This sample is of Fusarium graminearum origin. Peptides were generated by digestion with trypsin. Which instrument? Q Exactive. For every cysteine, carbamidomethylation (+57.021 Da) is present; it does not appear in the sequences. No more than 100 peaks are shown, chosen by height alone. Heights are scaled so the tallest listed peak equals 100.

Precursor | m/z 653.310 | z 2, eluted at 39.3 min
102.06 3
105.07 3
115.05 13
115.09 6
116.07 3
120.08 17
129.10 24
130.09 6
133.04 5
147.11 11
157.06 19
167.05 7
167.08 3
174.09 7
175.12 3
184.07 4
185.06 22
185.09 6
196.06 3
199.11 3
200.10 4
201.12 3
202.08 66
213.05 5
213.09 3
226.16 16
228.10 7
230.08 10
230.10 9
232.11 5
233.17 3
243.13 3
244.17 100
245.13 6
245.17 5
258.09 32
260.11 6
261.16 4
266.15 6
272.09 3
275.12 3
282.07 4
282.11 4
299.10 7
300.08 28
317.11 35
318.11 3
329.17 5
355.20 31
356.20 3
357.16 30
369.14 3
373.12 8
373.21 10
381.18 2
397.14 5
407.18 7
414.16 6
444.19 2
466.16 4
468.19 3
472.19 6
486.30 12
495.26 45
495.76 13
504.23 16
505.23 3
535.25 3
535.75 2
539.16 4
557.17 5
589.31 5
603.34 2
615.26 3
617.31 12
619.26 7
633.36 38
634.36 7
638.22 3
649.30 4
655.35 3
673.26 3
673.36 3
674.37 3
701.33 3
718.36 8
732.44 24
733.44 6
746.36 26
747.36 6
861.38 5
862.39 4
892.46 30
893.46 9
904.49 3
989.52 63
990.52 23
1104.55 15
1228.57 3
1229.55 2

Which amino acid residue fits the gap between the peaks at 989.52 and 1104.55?
They sit 115.03 apart, and that matches aspartate (D) (residue mass 115.03).

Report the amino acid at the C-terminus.
Lysine [K].

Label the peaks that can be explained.
147.11 → y1
244.17 → y2
373.21 → y3
486.30 → y4
633.36 → y5
732.44 → y6
892.46 → y7
989.52 → y8
495.26 → y8++
1104.55 → y9
202.08 → b2
317.11 → b3
414.16 → b4
673.26 → b6
129.10 → y1-H2O
130.09 → y1-NH3
226.16 → y2-H2O
355.20 → y3-H2O
184.07 → b2-H2O
185.06 → b2-NH3
299.10 → b3-H2O
300.08 → b3-NH3
397.14 → b4-NH3
557.17 → b5-NH3
174.09 → a2
185.09 → internal-DP-CO
213.09 → internal-DP
230.08 → internal-ND
230.10 → internal-PC-CO
232.11 → internal-CV-CO
233.17 → internal-FL-CO
243.13 → internal-LE
258.09 → internal-PC
260.11 → internal-CV
261.16 → internal-FL
357.16 → internal-PCV
373.12 → internal-DPC
407.18 → internal-CVF
472.19 → internal-DPCV
504.23 → internal-PCVF
617.31 → internal-PCVFL
746.36 → internal-PCVFLE
102.06 → immonium E
120.08 → immonium F
133.04 → immonium C(cam)
245.17 → y2 iso1
318.11 → b3 iso1
356.20 → y3-H2O iso1
495.76 → y8++ iso1
505.23 → internal-PCVF iso1
634.36 → y5 iso1
733.44 → y6 iso1
747.36 → internal-PCVFLE iso1
990.52 → y8 iso1

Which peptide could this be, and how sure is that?
SNDPCVFLEPK
Confidence: 0.99

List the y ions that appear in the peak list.
y1, y2, y3, y4, y5, y6, y7, y8 and y9.

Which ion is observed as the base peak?
The peak at m/z 244.17 is assigned to y2, which represents the last 2 residues (PK), charge 1+.